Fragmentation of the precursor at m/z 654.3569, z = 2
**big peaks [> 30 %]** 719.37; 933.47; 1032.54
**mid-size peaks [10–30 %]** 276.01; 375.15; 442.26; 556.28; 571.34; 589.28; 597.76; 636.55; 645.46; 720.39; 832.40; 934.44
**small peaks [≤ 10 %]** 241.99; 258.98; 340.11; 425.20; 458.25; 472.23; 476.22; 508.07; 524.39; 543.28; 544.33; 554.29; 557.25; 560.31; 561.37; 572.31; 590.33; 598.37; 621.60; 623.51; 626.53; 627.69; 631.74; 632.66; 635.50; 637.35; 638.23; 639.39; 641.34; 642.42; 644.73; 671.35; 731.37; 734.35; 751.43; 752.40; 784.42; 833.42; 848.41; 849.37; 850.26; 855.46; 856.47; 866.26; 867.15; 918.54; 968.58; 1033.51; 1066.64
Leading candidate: FQVTIYNPLGR [0.99]
Modifications: none
Molecular formula: C61H94N16O16
Calculated monoisotopic mass: 1306.7034 Da
Mass error: -3.2 ppm
Share of listed intensity explained: 68%
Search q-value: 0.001
Stretches of unproven order: F1-Q2, P8-R11
Explained peaks: 442.26 y4 | 556.28 y5 | 719.37 y6 | 832.40 y7 | 933.47 y8 | 1032.54 y9 | 276.01 b2 | 375.15 b3 | 476.22 b4 | 589.28 b5 | 752.40 b6 | 425.20 y4-NH3 | 258.98 b2-NH3 | 571.34 b5-H2O | 734.35 b6-H2O | 848.41 b7-H2O | 645.46 precursor-H2O(2+) | 557.25 y5+i | 590.33 b5+i | 720.39 y6+i | 833.42 y7+i | 934.44 y8+i | 1033.51 y9+i

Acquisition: Protein digestion was performed with trypsin. Spectra were acquired by CID fragmentation; the instrument was LTQ Orbitrap Velos. Fragments were measured at unit resolution, so match them within 0.5 m/z.